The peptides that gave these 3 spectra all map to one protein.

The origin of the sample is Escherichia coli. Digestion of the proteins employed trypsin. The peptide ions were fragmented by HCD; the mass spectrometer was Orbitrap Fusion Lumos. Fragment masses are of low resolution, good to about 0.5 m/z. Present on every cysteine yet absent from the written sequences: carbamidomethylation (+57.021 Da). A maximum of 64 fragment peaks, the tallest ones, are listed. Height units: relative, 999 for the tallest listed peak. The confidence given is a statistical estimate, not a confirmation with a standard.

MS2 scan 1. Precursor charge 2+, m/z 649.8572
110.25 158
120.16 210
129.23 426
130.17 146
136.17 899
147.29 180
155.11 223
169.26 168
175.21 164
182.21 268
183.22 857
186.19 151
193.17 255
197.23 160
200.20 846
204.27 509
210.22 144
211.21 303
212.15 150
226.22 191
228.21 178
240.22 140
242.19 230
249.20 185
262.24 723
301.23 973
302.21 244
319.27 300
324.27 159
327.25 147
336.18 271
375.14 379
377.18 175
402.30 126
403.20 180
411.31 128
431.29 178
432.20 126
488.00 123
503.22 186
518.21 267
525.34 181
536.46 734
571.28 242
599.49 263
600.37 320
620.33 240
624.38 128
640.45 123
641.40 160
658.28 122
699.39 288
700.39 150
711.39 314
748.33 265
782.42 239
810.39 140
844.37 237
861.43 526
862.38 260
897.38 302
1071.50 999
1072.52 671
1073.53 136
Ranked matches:
1) QVPILQKDDSR, 99%
Ions assigned: 175.21 (y_1), 200.20 (a_2), 210.22 (b_2-H2O), 211.21 (b_2-NH3), 228.21 (b_2), 262.24 (y_2), 375.14 (y_6++), 377.18 (y_3), 431.29 (y_7++), 488.00 (y_8++), 536.46 (y_9++), 620.33 (y_5), 748.33 (y_6), 844.37 (y_7-NH3), 861.43 (y_7), 862.38 (y_7 13C), 1071.50 (y_9), 1072.52 (y_9 13C)

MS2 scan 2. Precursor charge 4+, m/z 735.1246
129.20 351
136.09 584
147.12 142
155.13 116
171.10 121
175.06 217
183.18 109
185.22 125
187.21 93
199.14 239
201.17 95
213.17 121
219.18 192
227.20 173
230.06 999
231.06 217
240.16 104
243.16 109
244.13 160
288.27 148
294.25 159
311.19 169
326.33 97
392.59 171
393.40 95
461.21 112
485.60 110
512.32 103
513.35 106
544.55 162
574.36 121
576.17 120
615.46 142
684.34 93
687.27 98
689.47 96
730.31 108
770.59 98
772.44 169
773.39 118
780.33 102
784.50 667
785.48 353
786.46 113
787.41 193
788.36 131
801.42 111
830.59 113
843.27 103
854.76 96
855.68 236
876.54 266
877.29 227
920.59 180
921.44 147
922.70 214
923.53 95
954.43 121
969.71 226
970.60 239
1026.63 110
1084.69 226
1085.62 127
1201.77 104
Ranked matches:
1) YM[Oxidation]PESM[Oxidation]DIVHYVDKLDGKPLLTGKR, 99%
Ions assigned: 136.09 (imm Y), 175.06 (y_1), 311.19 (b_2), 461.21 (y_4), 485.60 (y_9++), 574.36 (y_5), 770.59 (y_14++), 772.44 (y_20+++), 784.50 (y_7), 785.48 (y_7 13C), 801.42 (y_21+++), 920.59 (y_16++), 969.71 (y_9), 1026.63 (y_18++), 1084.69 (y_10), 1085.62 (y_10 13C)

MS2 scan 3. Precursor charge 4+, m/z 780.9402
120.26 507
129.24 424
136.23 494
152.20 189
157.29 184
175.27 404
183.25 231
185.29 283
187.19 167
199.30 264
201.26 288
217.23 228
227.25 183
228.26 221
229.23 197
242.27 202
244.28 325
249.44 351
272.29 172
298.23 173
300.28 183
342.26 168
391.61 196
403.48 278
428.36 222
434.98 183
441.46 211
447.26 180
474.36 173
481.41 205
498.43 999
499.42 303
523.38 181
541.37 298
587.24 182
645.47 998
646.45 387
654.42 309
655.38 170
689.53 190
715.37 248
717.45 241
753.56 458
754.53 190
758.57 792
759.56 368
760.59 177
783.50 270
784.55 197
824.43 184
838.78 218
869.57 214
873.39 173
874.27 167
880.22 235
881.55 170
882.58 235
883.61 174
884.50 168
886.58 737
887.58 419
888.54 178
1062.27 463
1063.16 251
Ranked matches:
1) ALDKLIVKPNAVNGELSEDDIQLFPLLR, 99%
Ions assigned: 120.26 (imm F), 175.27 (y_1), 185.29 (b_2), 201.26 (y_3++), 272.29 (a_3), 300.28 (b_3), 428.36 (b_4), 441.46 (b_8++), 481.41 (y_4-NH3), 498.43 (y_4), 499.42 (y_4 13C), 523.38 (b_5-H2O), 541.37 (b_5), 645.47 (y_5), 646.45 (y_5 13C), 654.42 (b_6), 655.38 (b_6 13C), 717.45 (b_14++), 753.56 (b_7), 754.53 (b_7 13C), 758.57 (y_6), 759.56 (y_6 13C), 838.78 (b_16++), 869.57 (y_7-NH3), 886.58 (y_7), 887.58 (y_7 13C)

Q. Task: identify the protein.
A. Glutaredoxin 2 (grxB, P0AC61).

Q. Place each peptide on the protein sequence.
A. QVPILQKDDSR (47-57), YMPESMDIVHYVDKLDGKPLLTGKR (58-82), ALDKLIVKPNAVNGELSEDDIQLFPLLR (153-180).

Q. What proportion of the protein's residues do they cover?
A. Together they cover 64 out of 215 residues (30%).